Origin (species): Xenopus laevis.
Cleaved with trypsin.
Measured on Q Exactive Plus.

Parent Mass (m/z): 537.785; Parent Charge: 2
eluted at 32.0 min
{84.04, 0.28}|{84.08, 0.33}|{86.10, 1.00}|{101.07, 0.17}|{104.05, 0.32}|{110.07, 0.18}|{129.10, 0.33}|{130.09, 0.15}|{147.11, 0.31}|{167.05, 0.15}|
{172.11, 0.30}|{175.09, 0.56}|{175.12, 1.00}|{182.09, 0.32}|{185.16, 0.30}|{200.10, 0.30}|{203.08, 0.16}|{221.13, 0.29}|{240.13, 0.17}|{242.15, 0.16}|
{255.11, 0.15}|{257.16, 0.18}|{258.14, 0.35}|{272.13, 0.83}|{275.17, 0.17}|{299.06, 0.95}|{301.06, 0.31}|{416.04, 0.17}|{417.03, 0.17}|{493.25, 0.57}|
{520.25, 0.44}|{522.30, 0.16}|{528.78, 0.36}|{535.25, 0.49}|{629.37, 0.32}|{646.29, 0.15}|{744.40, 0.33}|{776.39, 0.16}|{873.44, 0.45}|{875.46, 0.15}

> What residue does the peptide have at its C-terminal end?
Lysine, K.

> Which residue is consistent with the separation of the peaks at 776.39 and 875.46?
Gap 99.07: valine (V), residue mass 99.07.

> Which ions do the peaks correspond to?
y1 = 147.11; y2 = 275.17; y4 = 535.25; y6 = 776.39; y7 = 875.46; b2 = 200.10; y1-H2O = 129.10; y1-NH3 = 130.09; y2-H2O = 257.16; y2-NH3 = 258.14; y5-NH3 = 646.29; b2-H2O = 182.09; b5-H2O = 522.30; a1 = 101.07; a2 = 172.11; parent-H2O²⁺ = 528.78; immonium E-H2O = 84.04; immonium K-NH3 = 84.08; immonium L/I = 86.10; immonium M = 104.05

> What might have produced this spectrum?
QAVLQMEQK - 0.99

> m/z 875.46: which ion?
m/z 875.46 = y7; the last 7 residues (VLQMEQK), charge 1+.

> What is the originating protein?
Nucleobindin-1 (nucb1.L, A0A8J0T8A3), residues 417 to 425 (shared; other genes: 2).

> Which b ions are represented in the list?
b2.

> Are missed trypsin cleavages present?
Count: 0.